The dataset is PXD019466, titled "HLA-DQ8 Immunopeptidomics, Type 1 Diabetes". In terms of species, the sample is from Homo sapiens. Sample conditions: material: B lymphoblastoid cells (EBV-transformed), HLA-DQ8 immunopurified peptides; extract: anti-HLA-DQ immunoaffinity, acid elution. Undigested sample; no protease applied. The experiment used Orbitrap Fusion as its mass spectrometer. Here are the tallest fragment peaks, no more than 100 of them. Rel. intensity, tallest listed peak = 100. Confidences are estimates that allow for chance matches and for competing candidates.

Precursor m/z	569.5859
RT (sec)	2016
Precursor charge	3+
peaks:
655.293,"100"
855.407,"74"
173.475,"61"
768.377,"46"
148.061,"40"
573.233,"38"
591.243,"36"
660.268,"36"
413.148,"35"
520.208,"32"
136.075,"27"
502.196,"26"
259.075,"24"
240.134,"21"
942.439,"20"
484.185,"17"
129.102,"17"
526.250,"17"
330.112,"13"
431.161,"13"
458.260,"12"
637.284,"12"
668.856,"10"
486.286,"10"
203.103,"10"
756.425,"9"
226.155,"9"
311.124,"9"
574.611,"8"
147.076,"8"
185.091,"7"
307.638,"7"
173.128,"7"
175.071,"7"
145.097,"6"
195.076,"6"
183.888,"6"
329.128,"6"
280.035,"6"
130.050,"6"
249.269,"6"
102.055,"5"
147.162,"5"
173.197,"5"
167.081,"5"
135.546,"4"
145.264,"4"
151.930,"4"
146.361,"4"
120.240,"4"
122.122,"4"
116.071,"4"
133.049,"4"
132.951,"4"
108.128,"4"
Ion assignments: y1 +E = 148.061; y2 +Y = 311.124; y4 +KS = 526.250; y5 +E = 655.293; y6 +L = 768.377; y7 +S = 855.407; y8 +S = 942.439; b5 = 520.208; b6 +A = 591.243; y1-H2O = 130.050; y5-H2O = 637.284; b2-H2O = 259.075; b3-H2O = 330.112; b4-H2O = 431.161; b5-H2O = 502.196; b6-H2O = 573.233; b7-H2O = 660.268; a1 = 102.055; internal SS-CO = 147.076; internal SS = 175.071; internal SLEK = 458.260; Y immonium = 136.075
What it could be:
1. EM(ox)ATAASSSSLEKSYE: 0.99
Share of listed intensity explained: 65%
Bond coverage: 9 of 15
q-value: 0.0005
Residues whose order the peaks leave open: E1-A5, K13-S14